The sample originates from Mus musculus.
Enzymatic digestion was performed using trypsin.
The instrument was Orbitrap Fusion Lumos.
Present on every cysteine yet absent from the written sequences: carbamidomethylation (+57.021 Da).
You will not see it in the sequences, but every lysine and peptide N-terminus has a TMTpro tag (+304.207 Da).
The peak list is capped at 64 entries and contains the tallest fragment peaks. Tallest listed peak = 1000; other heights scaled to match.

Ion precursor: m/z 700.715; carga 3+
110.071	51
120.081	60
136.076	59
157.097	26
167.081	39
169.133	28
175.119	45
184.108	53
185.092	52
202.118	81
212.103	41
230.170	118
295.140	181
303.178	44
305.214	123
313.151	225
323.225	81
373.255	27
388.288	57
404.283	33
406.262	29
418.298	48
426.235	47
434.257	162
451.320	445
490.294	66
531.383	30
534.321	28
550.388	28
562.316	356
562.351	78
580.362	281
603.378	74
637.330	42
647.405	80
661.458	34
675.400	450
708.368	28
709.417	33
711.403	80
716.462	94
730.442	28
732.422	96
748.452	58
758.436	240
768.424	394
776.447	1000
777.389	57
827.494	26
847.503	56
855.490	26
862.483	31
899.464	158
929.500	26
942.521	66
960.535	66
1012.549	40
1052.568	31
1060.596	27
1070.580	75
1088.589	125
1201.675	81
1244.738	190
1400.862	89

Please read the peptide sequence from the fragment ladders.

In neutral form, the 3+ precursor at m/z 700.715 has a mass of 2099.123 Da.

y ions, from the C-terminus, starting at water plus a proton (19.018):
y1 451.320: +432.302 = K(+304.21)
y2 580.362: +129.042 = E
y3 711.403: +131.041 = M
y4 768.424: +57.021 = G
y5 899.464: +131.040 = M
y6 1012.549: +113.085 = L/I
From: last y ion; to: whole peptide (MH+); difference: 1087.58 = an unresolved gap

In the b series, reading runs from the N-terminus and begins at a proton (1.007):
b1 434.257: +433.250 = E with the terminal +304.21
b2 562.316: +128.059 = Q
b3 675.400: +113.084 = L/I
b4 776.447: +101.047 = T
b6 960.535: +184.088 = a gap consistent with P + S
b7 1088.589: +128.054 = Q
b8 1201.675: +113.086 = L/I

Result: EQLT<gap 184.088>QLMGMEK, incomplete where a mass is shown. Leu and Ile weigh the same, so both are written L.

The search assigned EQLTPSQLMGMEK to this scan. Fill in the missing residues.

184.088 = PS (calculated 184.085)
The whole peptide comes to 2099.125 Da, against 2099.123 measured.

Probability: 0.99
Peaks accounted for:
int(PS-CO) 157.10
int(PS-H2O) 167.08
int(PS) 185.09
int(PSQ-H2O) 295.14
tag ion 305.21
int(PSQ) 313.15
a1 406.26
int(PSQL) 426.24
b1 434.26
y1 451.32
a2 534.32
b2 562.32
y2-H2O 562.35
y2 580.36
a3 647.41
b3 675.40
y3 711.40
a4 748.45
b4-H2O 758.44
y4 768.42
b4 776.45
b5-H2O 855.49
y5 899.46
b6-H2O 942.52
b6 960.54
y6 1012.55
a7 1060.60
b7-H2O 1070.58
b7 1088.59
b8 1201.68
Likely also present: GQILMPNIGYGSNK, 3+, precursor 700.73. Ions: b2 490.29, b3 603.38, y4 709.42, b4 716.46, b5 847.50, y6 929.50